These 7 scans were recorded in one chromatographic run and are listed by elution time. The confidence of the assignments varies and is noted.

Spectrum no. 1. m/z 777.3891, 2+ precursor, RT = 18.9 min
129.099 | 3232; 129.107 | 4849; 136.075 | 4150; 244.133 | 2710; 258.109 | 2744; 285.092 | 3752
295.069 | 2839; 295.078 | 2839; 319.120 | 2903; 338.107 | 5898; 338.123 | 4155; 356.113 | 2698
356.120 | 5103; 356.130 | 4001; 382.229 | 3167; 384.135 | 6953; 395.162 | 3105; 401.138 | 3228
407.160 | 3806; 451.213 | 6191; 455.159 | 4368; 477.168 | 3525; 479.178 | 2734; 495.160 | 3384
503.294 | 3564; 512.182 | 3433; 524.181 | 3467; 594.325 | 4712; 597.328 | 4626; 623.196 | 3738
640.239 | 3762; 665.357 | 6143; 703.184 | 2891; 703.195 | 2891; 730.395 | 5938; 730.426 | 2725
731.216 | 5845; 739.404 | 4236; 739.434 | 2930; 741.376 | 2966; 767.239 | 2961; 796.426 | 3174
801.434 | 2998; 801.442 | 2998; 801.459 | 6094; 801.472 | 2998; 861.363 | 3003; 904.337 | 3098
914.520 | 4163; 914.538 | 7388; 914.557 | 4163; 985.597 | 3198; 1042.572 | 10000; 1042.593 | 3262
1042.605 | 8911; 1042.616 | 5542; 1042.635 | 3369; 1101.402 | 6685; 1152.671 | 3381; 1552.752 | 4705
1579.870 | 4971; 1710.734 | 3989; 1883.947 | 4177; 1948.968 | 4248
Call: no reliable match

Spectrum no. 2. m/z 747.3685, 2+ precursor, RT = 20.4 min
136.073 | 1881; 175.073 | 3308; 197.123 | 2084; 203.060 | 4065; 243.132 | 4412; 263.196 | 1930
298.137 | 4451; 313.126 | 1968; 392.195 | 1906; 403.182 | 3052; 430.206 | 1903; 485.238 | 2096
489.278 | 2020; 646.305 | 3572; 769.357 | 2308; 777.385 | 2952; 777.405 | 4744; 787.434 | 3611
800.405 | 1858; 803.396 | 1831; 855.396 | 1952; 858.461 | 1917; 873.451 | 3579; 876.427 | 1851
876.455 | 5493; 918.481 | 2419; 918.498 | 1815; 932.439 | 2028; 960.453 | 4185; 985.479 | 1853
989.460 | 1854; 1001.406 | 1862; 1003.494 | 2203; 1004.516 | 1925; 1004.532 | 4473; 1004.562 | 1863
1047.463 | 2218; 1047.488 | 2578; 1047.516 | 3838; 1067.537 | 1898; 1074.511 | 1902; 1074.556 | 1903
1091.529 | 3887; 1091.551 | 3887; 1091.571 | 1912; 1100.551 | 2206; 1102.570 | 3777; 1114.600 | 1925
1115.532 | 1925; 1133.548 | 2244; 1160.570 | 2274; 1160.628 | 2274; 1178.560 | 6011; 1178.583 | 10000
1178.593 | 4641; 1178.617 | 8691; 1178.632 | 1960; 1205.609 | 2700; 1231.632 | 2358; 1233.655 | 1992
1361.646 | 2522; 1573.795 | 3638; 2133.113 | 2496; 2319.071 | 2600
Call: DSLSSQVRTQMEL
Match confidence: confident
Calculated monoisotopic mass: 1492.7192 Da; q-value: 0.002; Order not fixed by the main ion series: D1-S2, T9-Q10, M11-L13
Matched peaks:
| m/z | ion |
|---|---|
| 1178.583 | y10 |
| 876.455 | y7 |
| 298.137 | b3-H2O |
| 243.132 | y2-H2O |
| 203.060 | b2 |
| 1091.551 | y9 |
| 1102.570 | b10 |
| 873.451 | b8 |
| 175.073 | a2 |
| 403.182 | b4 |
| 777.385 | y6 |
| 1361.646 | y12-NH3 |
| 1160.570 | y10-H2O |
| 1004.516 | y8 |
| 858.461 | y7-H2O |
| 392.195 | y3 |
| 430.206 | y7-NH3++ |
| 1074.556 | a10 |
| 1074.511 | y9-NH3 |

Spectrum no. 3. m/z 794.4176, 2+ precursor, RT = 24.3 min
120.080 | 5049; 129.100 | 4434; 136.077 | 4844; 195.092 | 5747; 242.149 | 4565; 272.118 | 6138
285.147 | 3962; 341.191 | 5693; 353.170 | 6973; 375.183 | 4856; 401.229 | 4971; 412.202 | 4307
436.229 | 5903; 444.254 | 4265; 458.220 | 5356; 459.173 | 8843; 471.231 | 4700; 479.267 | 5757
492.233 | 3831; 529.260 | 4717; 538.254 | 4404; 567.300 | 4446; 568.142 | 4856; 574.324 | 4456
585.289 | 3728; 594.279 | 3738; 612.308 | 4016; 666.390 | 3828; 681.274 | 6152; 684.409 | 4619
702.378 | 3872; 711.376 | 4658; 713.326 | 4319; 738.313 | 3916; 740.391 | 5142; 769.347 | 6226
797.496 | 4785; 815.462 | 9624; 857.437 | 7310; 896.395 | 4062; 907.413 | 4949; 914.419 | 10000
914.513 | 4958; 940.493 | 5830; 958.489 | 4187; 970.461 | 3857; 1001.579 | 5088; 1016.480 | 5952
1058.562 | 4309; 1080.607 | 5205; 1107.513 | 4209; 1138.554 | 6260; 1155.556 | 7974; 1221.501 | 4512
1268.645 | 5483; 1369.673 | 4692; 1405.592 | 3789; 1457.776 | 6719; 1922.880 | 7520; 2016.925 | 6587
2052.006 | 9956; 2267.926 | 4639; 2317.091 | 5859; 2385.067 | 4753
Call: unidentified

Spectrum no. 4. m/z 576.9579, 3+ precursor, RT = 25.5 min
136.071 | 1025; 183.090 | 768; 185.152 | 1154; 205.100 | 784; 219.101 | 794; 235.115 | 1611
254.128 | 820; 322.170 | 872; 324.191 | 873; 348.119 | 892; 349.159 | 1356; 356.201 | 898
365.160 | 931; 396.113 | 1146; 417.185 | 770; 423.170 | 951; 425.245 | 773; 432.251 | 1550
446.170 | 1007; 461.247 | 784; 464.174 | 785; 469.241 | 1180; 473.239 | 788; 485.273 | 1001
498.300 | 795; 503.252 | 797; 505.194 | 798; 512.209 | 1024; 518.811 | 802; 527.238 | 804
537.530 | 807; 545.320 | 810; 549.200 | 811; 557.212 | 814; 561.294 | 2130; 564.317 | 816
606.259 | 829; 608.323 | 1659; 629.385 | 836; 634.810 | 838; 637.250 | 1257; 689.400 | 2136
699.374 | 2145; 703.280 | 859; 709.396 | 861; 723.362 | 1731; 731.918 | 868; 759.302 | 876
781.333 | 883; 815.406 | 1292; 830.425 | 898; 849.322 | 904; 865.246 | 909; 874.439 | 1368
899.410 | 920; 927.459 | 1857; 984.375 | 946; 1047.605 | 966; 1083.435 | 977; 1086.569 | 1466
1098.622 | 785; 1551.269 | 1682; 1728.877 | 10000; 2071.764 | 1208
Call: [Gln->pyro-Glu]-QIHVFSCEIKEAVSR
Match confidence: probable
Calculated monoisotopic mass: 1727.8665 Da; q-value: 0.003; Order not fixed by the main ion series: Q1-V4, S6-I9, A12-R15
Matched peaks:
| m/z | ion |
|---|---|
| 1728.877 | p |
| 689.400 | y6 |
| 561.294 | y5 |
| 608.323 | b5 |
| 432.251 | y4 |
| 781.333 | b7-NH3 |
| 634.810 | y11++ |
| 461.247 | b4 |

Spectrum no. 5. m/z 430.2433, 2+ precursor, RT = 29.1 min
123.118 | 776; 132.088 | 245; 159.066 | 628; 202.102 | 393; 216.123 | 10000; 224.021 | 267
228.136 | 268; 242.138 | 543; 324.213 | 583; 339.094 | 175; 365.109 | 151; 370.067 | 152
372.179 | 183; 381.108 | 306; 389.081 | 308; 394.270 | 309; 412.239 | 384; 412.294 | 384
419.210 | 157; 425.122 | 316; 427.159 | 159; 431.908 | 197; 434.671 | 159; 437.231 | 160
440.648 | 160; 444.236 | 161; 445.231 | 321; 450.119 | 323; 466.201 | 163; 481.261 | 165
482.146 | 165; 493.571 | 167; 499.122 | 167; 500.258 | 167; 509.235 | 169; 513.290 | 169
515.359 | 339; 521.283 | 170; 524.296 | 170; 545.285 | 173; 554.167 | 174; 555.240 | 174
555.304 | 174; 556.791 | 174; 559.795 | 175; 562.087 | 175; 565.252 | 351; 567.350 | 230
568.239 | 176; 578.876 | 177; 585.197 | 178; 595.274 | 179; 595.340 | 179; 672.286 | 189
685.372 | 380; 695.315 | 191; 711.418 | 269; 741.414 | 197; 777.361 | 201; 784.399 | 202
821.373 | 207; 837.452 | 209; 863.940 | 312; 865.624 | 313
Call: unassigned

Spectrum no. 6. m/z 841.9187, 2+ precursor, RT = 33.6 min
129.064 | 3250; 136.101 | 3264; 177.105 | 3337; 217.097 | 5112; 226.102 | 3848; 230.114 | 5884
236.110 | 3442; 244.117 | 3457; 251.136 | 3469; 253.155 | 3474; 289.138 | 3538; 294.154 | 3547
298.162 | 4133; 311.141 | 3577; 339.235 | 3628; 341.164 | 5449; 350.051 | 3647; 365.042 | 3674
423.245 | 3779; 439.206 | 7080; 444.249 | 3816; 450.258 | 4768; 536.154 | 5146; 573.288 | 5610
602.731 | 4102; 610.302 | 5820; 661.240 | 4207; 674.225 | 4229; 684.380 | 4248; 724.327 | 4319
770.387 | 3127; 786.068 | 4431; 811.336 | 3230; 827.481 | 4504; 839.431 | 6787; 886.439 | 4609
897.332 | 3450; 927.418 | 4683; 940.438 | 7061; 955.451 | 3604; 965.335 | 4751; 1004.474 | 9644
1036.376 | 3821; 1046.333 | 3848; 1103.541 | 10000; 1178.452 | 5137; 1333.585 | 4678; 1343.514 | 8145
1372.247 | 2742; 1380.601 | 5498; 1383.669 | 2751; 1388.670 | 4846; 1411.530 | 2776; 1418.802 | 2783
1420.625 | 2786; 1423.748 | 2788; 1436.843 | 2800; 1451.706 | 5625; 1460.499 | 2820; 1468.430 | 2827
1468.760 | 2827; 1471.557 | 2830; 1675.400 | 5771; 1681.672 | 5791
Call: no peptide assigned

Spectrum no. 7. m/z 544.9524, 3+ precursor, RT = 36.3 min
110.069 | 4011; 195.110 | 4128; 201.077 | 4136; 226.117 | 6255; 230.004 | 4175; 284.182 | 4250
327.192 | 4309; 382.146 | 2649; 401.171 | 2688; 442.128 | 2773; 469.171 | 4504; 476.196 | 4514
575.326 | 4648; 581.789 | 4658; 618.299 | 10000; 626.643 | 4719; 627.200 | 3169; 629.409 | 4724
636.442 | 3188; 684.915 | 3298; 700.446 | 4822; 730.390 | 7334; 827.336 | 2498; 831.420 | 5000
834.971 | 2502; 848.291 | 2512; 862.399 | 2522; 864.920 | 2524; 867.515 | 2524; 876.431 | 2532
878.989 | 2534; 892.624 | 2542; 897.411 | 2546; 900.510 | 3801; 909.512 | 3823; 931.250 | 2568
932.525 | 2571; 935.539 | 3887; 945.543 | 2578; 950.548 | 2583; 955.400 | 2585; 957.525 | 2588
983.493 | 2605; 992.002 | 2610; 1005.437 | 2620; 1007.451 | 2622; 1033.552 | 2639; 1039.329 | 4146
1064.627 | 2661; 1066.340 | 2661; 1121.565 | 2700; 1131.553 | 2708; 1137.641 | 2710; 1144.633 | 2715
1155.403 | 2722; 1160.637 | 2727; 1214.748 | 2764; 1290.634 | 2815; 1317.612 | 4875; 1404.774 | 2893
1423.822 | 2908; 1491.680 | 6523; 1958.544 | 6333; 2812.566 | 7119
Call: no peptide assigned

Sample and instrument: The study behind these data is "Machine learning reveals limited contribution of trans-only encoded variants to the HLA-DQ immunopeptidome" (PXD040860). Species sampled: Homo sapiens. There was no protease digestion in this experiment. Instrument for these spectra: TripleTOF 5600.